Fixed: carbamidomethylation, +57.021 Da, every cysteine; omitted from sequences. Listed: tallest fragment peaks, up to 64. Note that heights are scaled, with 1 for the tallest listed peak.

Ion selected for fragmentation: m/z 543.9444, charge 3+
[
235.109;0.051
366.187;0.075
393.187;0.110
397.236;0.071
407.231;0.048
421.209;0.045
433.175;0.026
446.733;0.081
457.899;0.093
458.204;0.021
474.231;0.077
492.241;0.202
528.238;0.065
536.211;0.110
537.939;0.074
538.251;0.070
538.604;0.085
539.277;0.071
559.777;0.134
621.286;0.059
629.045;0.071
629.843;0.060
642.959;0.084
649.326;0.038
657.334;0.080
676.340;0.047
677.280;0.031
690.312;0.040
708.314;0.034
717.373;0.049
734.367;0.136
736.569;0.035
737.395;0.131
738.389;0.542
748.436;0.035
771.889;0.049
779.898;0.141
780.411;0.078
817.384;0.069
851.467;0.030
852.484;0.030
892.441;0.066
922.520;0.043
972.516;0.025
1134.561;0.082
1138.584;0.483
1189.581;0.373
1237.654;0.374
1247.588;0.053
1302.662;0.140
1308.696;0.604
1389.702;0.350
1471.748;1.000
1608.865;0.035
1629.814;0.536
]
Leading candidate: ASYAVSEAIPK(+86.04)DHR - good, 85%
Chemical formula: C71H112N20O24 | Theoretical neutral mass: 1628.8158 Da | Source protein: Xaa-Pro aminopeptidase 1 (Xpnpep1, Q6P1B1) | Position in protein: 294-307 | Organism: Mus musculus | Order not fixed by the main ion series: S6-E7, P10-R14
Matched peaks: 235.109 (YA internal) | 421.209 (SYAV internal) | 474.231 (b5-H2O) | 492.241 (b5) | 537.939 (parent-H2O³⁺) | 690.312 (b7-H2O) | 708.314 (b7) | 738.389 (y5) | 779.898 (y13²⁺) | 851.467 (y6) | 892.441 (b9) | 922.520 (y7) | 1138.584 (y9) | 1237.654 (y10) | 1308.696 (y11) | 1471.748 (y12) | 1629.814 (parent)

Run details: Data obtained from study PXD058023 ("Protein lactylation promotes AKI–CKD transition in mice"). The sample comes from Mus musculus. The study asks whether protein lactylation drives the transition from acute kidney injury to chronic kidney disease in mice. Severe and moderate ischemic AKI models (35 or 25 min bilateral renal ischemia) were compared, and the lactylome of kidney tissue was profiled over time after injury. Experimental condition: material: kidney. The digestion used trypsin. Acquisition instrument: timsTOF Pro. Fragment peaks have been charge-reduced to 1+ wherever their charge could be determined.